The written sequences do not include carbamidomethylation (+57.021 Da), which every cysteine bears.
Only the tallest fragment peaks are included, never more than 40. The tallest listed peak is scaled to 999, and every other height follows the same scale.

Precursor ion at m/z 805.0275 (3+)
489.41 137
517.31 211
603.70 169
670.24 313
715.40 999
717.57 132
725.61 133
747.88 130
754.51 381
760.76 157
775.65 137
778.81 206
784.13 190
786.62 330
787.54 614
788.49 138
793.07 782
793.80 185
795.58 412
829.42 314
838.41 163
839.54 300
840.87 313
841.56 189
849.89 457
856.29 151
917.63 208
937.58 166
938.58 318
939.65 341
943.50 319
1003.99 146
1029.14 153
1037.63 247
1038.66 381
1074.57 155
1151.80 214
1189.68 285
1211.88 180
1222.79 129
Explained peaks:
y4: 517.31
y6 +PT: 715.40
y7 +N: 829.42
y8 +N: 943.50
y9 +M: 1074.57
y10 +D: 1189.68
y13^2 +MTV: 760.76
y18^2: 1003.99
b13^2: 670.24
b15^2 +MN: 793.07
b16^2 +N: 849.89
b19^2 +PTC: 1029.14
b15-H2O^2: 784.13
Potential peptides:
1. NK[Label:13C(6)15N(2)]GVLDNGSMTVDMNNPTCGDR[Label:13C(6)15N(4)], probable, 90%
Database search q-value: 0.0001
Neutral mass: 2412.061 Da
Order not shown by the fragments: N1-V4, L5-S9, M10-V12, P17-T18, G20-R22

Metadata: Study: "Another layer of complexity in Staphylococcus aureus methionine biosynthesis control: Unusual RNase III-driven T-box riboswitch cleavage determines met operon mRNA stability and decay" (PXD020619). The sample was sourced from Staphylococcus aureus subsp. aureus str. Newman. Proteins were proteolysed with trypsin. Peptide fragmentation: CID. Fragment m/z values are accurate only to about 0.5.